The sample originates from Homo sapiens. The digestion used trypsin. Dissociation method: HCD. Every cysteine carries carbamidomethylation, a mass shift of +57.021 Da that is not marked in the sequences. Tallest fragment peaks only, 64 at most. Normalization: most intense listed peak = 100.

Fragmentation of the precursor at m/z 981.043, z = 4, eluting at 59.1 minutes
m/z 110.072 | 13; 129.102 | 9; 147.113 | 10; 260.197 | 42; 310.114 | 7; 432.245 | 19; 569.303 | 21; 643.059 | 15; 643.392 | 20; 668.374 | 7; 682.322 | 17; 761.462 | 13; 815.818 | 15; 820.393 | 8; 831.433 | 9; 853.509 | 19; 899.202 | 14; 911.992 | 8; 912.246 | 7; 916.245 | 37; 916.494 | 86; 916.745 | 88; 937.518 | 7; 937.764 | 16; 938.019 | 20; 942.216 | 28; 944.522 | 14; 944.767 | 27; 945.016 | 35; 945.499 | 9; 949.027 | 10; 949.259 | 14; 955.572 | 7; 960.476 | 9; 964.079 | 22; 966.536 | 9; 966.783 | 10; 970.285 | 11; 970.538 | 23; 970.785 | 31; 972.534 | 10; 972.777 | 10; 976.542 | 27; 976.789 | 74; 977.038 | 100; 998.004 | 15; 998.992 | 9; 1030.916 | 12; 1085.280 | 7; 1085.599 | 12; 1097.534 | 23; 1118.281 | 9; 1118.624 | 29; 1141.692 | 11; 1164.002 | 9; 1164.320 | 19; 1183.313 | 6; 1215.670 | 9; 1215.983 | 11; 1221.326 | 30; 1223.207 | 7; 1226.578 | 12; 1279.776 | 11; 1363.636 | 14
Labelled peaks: 147.113 y1; 260.197 y2; 432.245 y4; 569.303 y5; 668.374 y6; 831.433 y7; 960.476 y8; 1097.534 y9; 1226.578 y10; 1363.636 y11; 682.322 y11^2+; 820.393 y13^2+; 998.004 y16^2+; 964.079 b16^2+; 643.059 b16^3+; 1141.692 b19^2+; 761.462 b19^3+; 1223.207 b20^2+; 815.818 b20^3+; 1279.776 b21^2+; 853.509 b21^3+; 899.202 b22^3+; 942.216 b23^3+; 1030.916 b25^3+; 1085.280 b26^3+; 1118.281 b27^3+; 1221.326 b30^3+; 129.102 y1-18; 955.572 b16-17^2+; 976.542 precursor-18^4+; 976.789 precursor-17^4+; 310.114 internal HGD; 110.072 Imm-H; 643.392 b16^3+ isotope; 977.038 precursor-17^4+ isotope; 1118.624 b27^3+ isotope
Likeliest peptide: RFSRKTVLQLSLRILDILEYIHEHEYVHGDIK (0.90)
Formula: C179H286N50O49
Intensity explained: 56%
Precursor neutral mass: 3920.143 Da
Order not shown by the fragments: R1-D16, I17-E19, G29-D30